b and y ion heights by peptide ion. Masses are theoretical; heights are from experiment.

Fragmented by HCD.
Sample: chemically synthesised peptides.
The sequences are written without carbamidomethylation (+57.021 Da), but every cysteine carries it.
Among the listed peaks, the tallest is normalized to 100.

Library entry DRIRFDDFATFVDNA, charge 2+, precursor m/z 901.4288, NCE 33
204.10	6	y2
272.14	2	b2
319.12	4	y3
418.19	2	y4
459.73	31	b7++
533.26	4	b8++
541.32	2	b4
568.78	8	b9++
619.30	13	b10++
688.39	4	b5
692.84	21	b11++
742.37	21	b12++
799.88	100	b13++
803.42	15	b6
843.92	21	y14++
856.90	12	b14++
884.41	4	y8
918.44	15	b7

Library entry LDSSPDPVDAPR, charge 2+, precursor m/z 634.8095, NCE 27
229.12	27	b2
272.17	5	y2
316.15	9	b3
327.68	7	y6++
343.21	13	y3
403.18	10	b4
433.72	50	y8++
458.24	7	y4
477.24	14	y9++
520.75	4	y10++
557.30	2	y5
615.26	5	b6
654.36	51	y6
769.38	8	y7
866.44	100	y8
926.41	2	b9
953.47	11	y9
997.45	1	b10
1040.50	24	y10
1155.53	8	y11

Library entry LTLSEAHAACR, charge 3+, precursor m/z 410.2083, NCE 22
215.14	15	b2
307.65	3	y5++
343.16	4	y6++
406.19	3	y3
407.68	4	y7++
451.20	30	y8++
477.22	6	y4
507.74	100	y9++
558.27	58	y10++
614.28	4	y5
685.32	2	y6
901.39	2	y8

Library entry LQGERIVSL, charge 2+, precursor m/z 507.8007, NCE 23
132.10	7	y1
219.13	37	y2
242.15	39	b2
299.17	1	b3
318.20	3	y3
349.20	3	b6++
398.74	10	b7++
442.25	19	b8++
451.26	14	y8++
584.32	2	b5
587.39	3	y5
697.40	8	b6
716.43	3	y6
773.45	100	y7
796.47	41	b7
883.50	8	b8
901.51	9	y8

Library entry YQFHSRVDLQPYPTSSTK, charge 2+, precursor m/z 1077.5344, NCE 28
292.13	7	b2
335.19	7	y3
422.22	15	y4
620.33	100	y6
637.82	11	b10++
767.88	15	b12++
783.39	7	y7
858.44	11	y15++
880.44	89	y8
910.44	7	b15++
918.46	7	b7
931.97	19	y16++
1004.48	11	b17++
1008.50	7	y9
1033.48	52	b8
1121.58	33	y10
1146.57	19	b9
1274.63	78	b10
1534.74	33	b12

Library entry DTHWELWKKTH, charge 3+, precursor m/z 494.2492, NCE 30
129.07	12	y2++
156.08	51	y1
217.08	16	b2
257.12	29	y2
257.16	12	y4++
350.20	24	y5++
354.14	29	b3
385.22	32	y3
406.74	25	y6++
471.26	13	y7++
513.31	52	y4
540.22	9	b4
564.30	100	y8++
632.83	72	y9++
663.34	9	b10++
669.26	39	b5
699.39	23	y5
782.35	31	b6
812.48	8	y6
941.52	5	y7
968.43	5	b7
1127.60	4	y8